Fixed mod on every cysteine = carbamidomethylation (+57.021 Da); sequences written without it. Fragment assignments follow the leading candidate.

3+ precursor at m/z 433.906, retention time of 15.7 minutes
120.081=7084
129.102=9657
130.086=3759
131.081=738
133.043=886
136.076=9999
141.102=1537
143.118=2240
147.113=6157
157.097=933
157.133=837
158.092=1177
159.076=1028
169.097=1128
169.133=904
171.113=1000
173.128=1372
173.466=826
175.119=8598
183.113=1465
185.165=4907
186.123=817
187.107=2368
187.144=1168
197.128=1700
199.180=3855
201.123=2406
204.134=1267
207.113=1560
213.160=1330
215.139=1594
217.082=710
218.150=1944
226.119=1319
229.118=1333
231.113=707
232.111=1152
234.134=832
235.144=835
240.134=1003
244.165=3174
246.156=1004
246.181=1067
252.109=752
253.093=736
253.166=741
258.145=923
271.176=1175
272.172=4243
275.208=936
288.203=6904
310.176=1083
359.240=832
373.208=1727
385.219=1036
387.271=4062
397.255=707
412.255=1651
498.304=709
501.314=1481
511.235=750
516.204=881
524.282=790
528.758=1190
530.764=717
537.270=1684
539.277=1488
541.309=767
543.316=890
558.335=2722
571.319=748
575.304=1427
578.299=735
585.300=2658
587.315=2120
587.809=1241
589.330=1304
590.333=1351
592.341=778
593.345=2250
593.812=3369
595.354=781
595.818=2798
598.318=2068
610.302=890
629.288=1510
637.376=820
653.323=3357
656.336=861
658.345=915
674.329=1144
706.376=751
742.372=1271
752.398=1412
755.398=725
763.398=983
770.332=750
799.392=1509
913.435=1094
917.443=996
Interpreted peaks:
  158.092 y1-NH3
  175.119 y1
  199.180 a2
  271.176 y2-NH3
  288.203 y2
  385.219 int(IRD)
  387.271 y3
  498.304 b4
  501.314 y4
  516.204 int(RDED)
  528.758 y9-NH3++
  537.270 y9++
  541.309 y5-NH3
  558.335 y5
  585.300 y10-NH3++
  593.812 y10++
  656.336 y6-NH3
  742.372 b6
  799.392 b7
  913.435 b8
Proposed peptide: IIRDEDGNVLR (confident)
Modifications: none; Theoretical neutral mass: 1298.6943 Da; Matched intensity: 26%; Bond coverage: 8 of 10; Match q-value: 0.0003; Precursor neutral mass: 1298.696 Da; Order taken from the database: R3-D4, E5-D6

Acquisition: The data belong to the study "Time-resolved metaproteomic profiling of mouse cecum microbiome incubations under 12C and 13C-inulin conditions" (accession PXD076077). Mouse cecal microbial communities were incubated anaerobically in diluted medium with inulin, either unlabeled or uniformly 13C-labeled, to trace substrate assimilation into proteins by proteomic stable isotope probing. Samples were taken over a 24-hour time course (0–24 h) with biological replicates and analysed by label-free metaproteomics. Enzyme: trypsin. The instrument was Orbitrap Fusion, and the fragmentation method was HCD.